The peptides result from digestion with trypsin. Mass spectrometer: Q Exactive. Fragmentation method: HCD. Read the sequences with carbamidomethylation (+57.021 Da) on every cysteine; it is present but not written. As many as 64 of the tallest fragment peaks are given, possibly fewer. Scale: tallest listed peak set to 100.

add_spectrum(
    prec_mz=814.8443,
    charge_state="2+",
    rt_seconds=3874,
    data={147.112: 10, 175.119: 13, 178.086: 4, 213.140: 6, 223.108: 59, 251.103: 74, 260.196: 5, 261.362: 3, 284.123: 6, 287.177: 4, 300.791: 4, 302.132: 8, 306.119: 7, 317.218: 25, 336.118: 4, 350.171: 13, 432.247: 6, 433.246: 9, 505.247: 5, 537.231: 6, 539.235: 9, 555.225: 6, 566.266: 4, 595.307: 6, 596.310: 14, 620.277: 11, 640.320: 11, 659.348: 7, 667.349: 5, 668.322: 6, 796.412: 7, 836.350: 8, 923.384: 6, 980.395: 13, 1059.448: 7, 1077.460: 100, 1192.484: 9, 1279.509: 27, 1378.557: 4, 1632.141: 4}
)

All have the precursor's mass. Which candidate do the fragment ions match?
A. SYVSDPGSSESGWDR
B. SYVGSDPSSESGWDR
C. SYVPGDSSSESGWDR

A, that is, SYVSDPGSSESGWDR. Matched b and y ion counts: 11 for A, 7 for B and 7 for C.

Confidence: firm
Identified fragments: 175.119 = y1 +R, 620.277 = y5, 836.350 = y7 +SE, 923.384 = y8 +S, 980.395 = y9 +G, 1077.460 = y10 +P, 539.235 = y10²⁺, 1192.484 = y11 +D, 1279.509 = y12 +S, 251.103 = b2 +SY, 350.171 = b3 +V, 1059.448 = y10-H2O, 223.108 = a2, 284.123 = int(VSD-H2O), 302.132 = int(VSD)